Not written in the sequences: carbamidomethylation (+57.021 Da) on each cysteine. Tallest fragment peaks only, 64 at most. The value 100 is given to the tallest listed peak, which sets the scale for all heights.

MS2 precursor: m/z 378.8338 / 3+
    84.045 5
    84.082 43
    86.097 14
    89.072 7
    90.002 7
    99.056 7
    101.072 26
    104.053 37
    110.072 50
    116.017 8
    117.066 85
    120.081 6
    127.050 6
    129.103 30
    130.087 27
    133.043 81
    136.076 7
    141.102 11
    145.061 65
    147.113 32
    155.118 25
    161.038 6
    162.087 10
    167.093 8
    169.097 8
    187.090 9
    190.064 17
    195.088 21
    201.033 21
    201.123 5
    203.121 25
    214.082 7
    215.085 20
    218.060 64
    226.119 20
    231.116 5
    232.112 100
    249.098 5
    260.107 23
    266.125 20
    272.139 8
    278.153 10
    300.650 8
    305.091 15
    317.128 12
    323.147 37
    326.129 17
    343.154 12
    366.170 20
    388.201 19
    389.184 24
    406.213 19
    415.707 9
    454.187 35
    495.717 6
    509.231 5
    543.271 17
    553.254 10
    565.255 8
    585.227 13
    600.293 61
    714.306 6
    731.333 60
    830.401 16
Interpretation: SGCVMGHQMK (confident, 99%)
Chemical formula: C44H75N15O14S3
Theoretical neutral mass: 1133.4780 Da
Precursor mass error: +1.4 ppm
Explained intensity: 82%
Ions assigned: 84.05 -> imm. Q-NH3, 84.08 -> imm. K-NH3, 101.07 -> imm. Q, 104.05 -> imm. M, 110.07 -> imm. H, 117.07 -> a2, 127.05 -> b2-H2O, 129.10 -> y1-H2O, 130.09 -> y1-NH3, 133.04 -> imm. C(cam), 145.06 -> b2, 147.11 -> y1, 167.09 -> internal-GH-CO, 190.06 -> internal-GC-CO, 195.09 -> internal-GH, 203.12 -> internal-VM-CO, 218.06 -> internal-GC, 231.12 -> internal-VM, 232.11 -> internal-CV-CO, 260.11 -> internal-CV, 266.13 -> internal-HQ, 272.14 -> y4²⁺, 278.15 -> y2, 300.65 -> y5²⁺, 305.09 -> b3, 317.13 -> internal-GCV, 323.15 -> internal-GHQ, 326.13 -> internal-MGH, 366.17 -> y6²⁺, 388.20 -> y3-H2O, 389.18 -> y3-NH3, 406.21 -> y3, 415.71 -> y7²⁺, 454.19 -> internal-MGHQ, 495.72 -> y8²⁺, 543.27 -> y4, 600.29 -> y5, 714.31 -> y6-NH3, 731.33 -> y6, 830.40 -> y7

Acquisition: enzyme=trypsin. The data were collected using HCD fragmentation.